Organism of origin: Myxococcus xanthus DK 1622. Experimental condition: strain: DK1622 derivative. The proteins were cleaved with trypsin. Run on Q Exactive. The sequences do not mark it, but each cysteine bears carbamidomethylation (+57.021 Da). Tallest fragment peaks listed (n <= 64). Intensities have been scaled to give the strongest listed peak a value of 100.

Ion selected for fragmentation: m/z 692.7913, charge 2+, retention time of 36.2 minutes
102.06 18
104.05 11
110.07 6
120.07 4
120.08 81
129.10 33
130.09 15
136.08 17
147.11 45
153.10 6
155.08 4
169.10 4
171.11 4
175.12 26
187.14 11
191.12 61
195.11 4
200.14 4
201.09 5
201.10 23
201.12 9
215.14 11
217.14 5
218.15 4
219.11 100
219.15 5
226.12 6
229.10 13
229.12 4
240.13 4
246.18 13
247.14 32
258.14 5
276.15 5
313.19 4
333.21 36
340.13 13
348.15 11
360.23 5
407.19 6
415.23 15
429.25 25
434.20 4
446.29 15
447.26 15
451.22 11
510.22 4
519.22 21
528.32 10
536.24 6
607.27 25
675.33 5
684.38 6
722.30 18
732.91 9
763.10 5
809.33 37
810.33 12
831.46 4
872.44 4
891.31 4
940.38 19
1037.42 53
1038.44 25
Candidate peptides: {"FAEPMSDAEMEK": "99%"}
Calculated mass: 1383.5687 Da
Matched intensity: 60%
Backbone bonds with an ion: 10 of 11
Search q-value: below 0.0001
Protein: Energy-dependent translational throttle protein EttA (mac1, Q1DEU5)
Position in protein: 111-122
Organism: Myxococcus xanthus
Residues whose order the peaks leave open: F1-A2
Ion assignments:
219.11 b2
120.08 Imm-F
191.12 a2
1037.42 y9
147.11 y1
809.33 y7
129.10 y1-H2O
607.27 y5
201.10 b2-H2O
519.22 y9^2+
940.38 y8
102.06 Imm-E
722.30 y6
130.09 y1-NH3
229.10 int PM
104.05 Imm-M
348.15 b3
407.19 y3
536.24 y4
201.09 int AE
258.14 y2-H2O
276.15 y2
510.22 y9-H2O^2+